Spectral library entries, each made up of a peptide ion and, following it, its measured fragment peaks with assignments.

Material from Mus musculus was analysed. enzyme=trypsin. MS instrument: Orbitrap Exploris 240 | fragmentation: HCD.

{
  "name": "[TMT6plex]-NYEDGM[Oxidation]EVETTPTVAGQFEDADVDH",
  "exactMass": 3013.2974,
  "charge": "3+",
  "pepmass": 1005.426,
  "mz": [110.070,156.074,171.110,181.094,183.110,185.089,186.085,195.073,199.105,201.120,213.084,228.103,229.115,230.166,253.089,257.120,271.100,277.081,280.161,282.140,298.172,302.093,344.208,369.207,370.167,376.171,404.682,423.198,469.192,478.198,479.274,485.191,501.714,507.269,510.720,533.713,542.718,546.255,556.227,578.201,636.310,671.253,751.334,790.343,800.291,808.354,863.395,891.390,947.358,955.387,992.434,1020.430,1056.432,1066.418,1084.428,1091.506,1119.496,1132.430,1183.495,1203.469,1248.537,1312.536,1413.584,1500.636],
  "ab": [247,496,192,376,134,281,87,110,217,93,142,66,75,126,116,87,391,89,171,72,146,66,137,80,147,91,117,132,69,194,75,131,166,237,295,150,208,111,197,88,379,190,719,80,100,999,128,215,174,471,126,490,131,68,892,65,164,205,222,196,207,166,67,129],
  "label": ["immonium H","y1","int(VA)","int(TP-H2O)","int(TV-H2O)","","int(GQ)","","int(TP)","int(TV)","","","int(EV)","whole tag","y2-H2O","int(AGQ)","y2","int(M[Oxidation]E)","int(PTV-H2O)","","int(PTV)","int(EDG)","b1","int(PTVA)","y3","","","","","","a2","y4","","b2","","","","","y5","","b3","y6","b4","b5-H2O","y7","b5","","b6-CH4SO","y8","b6","","b7-CH4SO","a7","b7-H2O","b7","","b8-CH4SO","y10","b8","y11","b9-CH4SO","b9","b10","y14"]
}
Chance of being right: 99%

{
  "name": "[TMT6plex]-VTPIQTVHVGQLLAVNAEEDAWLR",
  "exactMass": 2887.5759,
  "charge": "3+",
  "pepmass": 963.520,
  "mz": [110.070,120.079,136.074,159.089,175.116,209.136,212.099,228.102,230.073,230.166,237.131,248.176,250.172,264.169,301.110,301.239,329.234,376.270,384.739,422.208,426.256,430.280,435.262,474.274,475.338,475.789,539.328,545.310,553.323,602.856,612.419,631.367,639.880,640.415,648.373,660.335,681.398,695.394,737.939,751.935,768.469,789.373,808.477,825.482,841.523,843.993,851.505,869.514,928.110,940.586,950.571,968.581,989.448,1086.472,1103.492,1105.639,1202.560,1273.594,1386.676,1499.761,1627.818,1667.816,1684.837,1783.904],
  "ab": [999,73,87,60,159,115,75,68,93,318,101,95,37,37,63,63,132,105,93,44,135,217,101,38,39,60,72,382,313,111,50,144,107,317,40,91,91,287,42,101,274,76,66,70,59,44,169,430,51,118,142,636,61,46,161,50,151,264,186,75,37,38,274,120],
  "label": ["immonium H","","","immonium W","y1","int(VH-CO)","","","","whole tag","int(VH)","","","","","a1","b1","","","int(HVGQ)","","b2","","y3","","","","y4","b8 2+","b9 2+","a4","b10 2+","","b4","","y5","","b11 2+","","b12 2+","b5","y6","b13 2+","","a6","b14 2+","b6-H2O","b6","","a7","b7-H2O","b7","y8","y9-NH3","y9","b8","y10","y11","y12","y13","y14","y15-NH3","y15","y16"]
}
Chance of being right: 99%

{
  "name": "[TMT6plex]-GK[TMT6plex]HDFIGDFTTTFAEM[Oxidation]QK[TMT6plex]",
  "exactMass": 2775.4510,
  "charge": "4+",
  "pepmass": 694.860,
  "mz": [110.070,120.079,167.079,185.089,195.073,221.126,228.107,230.166,249.119,326.184,341.187,376.270,443.577,448.764,456.286,471.306,483.267,487.299,504.327,520.278,522.298,526.280,547.955,553.959,564.840,578.838,587.362,598.788,607.350,617.409,627.301,628.869,651.360,664.361,664.861,668.361,669.843,671.419,683.840,698.393,716.401,718.453,724.396,725.355,734.363,738.394,766.909,774.920,779.911,787.438,788.916,808.420,821.427,830.435,830.936,839.941,851.435,858.947,868.456,871.951,880.958,896.523,934.501,1328.714],
  "ab": [113,726,75,94,53,55,34,199,45,36,43,364,177,414,99,36,58,130,422,40,194,39,39,37,55,164,190,45,123,80,88,38,109,40,999,71,53,38,55,55,194,67,75,47,74,306,48,48,201,136,114,61,76,102,126,50,55,50,36,97,143,53,62,34],
  "label": ["immonium H","immonium F","","","","int(FT-CO)","","whole tag","int(FT)","y3 2+","","y1","b8 3+","b4 2+","","","","y2-NH3","y2","","b5 2+","b10 3+","","","","b6 2+","y3-CH4SO","","b7 2+","","","","y3","","b8 2+","","","","","","y4-CH4SO","","","","","b9 2+","","","b10-H2O 2+","y5-CH4SO","b10 2+","","","b11-H2O 2+","b11-H2O 2+ isotope","","y5","","","","b12-H2O 2+","b4","y6-CH4SO","b8"]
}
Chance of being right: 99%